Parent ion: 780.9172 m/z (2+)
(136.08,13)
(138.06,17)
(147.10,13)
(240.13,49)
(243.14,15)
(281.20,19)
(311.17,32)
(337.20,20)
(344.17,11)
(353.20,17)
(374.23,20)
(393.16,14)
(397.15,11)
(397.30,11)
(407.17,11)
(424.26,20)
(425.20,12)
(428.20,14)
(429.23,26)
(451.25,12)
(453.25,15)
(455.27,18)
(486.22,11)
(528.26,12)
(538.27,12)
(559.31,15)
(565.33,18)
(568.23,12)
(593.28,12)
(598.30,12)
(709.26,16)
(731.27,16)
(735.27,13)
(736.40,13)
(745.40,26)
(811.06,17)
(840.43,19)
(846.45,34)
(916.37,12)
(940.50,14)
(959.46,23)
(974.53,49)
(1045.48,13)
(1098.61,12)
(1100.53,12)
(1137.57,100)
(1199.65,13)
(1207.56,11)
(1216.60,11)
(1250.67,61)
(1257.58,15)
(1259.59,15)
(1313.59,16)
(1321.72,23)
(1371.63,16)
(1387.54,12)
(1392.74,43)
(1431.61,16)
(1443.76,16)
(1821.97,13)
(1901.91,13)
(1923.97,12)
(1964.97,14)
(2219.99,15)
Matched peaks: {"y3": 374.23, "y6": 745.40, "y7": 846.45, "y8": 974.53, "y9": 1137.57, "y10": 1250.67, "y11": 1321.72, "y12": 1392.74, "b3": 240.13, "b4": 311.17, "b5": 424.26, "y13-H2O²⁺": 736.40, "IEEN internal": 486.22}
First choice: APAALYQTIEENIK - 0.99
Elemental formula: C70H113N17O23; Mass error: +0.2 ppm; Share of listed intensity explained: 40%; Cleavages seen: 8 of 13; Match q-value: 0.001; From protein: Integral membrane protein 2B (ITM2B, Q9Y287); Taxon: Homo sapiens; Neutral mass: 1559.820 Da; Order not shown by the fragments: A1-P2, I9-E11, N12-K14

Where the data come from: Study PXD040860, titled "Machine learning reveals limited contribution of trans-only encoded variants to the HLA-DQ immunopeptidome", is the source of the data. Sample species: Homo sapiens. Conditions of this sample: run type: fraction series; strain: IHW09052; material: HLA-homozygous B lymphoblastoid cells; medium: RPMI with 15% fetal bovine serum and sodium pyruvate; extract: HLA-DQ-bound peptides (SPVL3 antibody affinity eluate); fraction: RP-HPLC fraction 23. The peptides went into the measurement without being digested by a protease. The experiment used TripleTOF 5600 as its mass spectrometer.